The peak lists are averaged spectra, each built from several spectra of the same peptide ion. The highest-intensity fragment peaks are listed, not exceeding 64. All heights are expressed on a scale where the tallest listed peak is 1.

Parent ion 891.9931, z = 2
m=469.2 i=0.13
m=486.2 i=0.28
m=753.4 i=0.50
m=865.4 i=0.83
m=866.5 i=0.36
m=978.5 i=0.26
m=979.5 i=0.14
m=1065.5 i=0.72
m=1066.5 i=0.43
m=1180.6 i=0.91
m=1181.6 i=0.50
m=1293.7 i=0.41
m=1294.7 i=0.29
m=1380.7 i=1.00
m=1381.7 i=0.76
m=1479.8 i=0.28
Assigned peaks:
  865.4 y7
  866.5 y7 isotope
  978.5 y8
  979.5 y8 isotope
  1065.5 y9
  1066.5 y9 isotope
  1180.6 y10
  1181.6 y10 isotope
  1293.7 y11
  1294.7 y11 isotope
  1380.7 y12
  1381.7 y12 isotope
  1479.8 y13
Suggested sequence: GFVVSLDSLIGFLPYR, 0.90
PTMs: none
Molecular formula: C86H131N19O22
Theoretical neutral mass: 1781.9716 Da

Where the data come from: The specimen is from Zea mays. Fragmented by HCD. Fragments were measured at unit resolution, so match them within 0.5 m/z.